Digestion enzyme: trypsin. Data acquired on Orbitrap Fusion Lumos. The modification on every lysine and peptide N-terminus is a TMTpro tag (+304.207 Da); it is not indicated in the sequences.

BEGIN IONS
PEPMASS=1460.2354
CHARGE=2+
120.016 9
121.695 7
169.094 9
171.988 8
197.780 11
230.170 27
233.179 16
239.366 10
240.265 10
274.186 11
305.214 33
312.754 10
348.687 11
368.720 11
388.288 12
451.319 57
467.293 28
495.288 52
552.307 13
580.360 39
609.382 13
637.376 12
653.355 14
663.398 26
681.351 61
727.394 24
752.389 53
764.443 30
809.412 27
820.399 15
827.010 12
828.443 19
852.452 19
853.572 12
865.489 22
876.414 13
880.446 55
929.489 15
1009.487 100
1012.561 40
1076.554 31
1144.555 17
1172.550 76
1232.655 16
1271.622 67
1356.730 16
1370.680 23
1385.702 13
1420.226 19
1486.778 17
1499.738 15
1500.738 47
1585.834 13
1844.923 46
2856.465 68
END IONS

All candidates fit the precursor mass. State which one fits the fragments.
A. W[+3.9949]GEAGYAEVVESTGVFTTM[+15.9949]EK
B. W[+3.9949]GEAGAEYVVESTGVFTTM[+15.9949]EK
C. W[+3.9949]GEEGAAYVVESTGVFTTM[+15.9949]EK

Option B.

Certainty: fairly high, 90%
Labelled peaks: 305.214 tag ion, 451.319 y1, 467.293 a1, 495.288 b1, 552.307 b2, 580.360 y2, 653.355 a3, 663.398 y3-CH4SO, 681.351 b3, 727.394 y3, 752.389 b4, 764.443 y4-CH4SO, 809.412 b5, 828.443 y4, 852.452 a6, 865.489 y5-CH4SO, 880.446 b6, 929.489 y5, 1009.487 b7, 1012.561 y6-CH4SO, 1076.554 y6, 1144.555 a8, 1172.550 b8, 1232.655 y8, 1271.622 b9, 1356.730 y10-CH4SO, 1370.680 b10, 1499.738 b11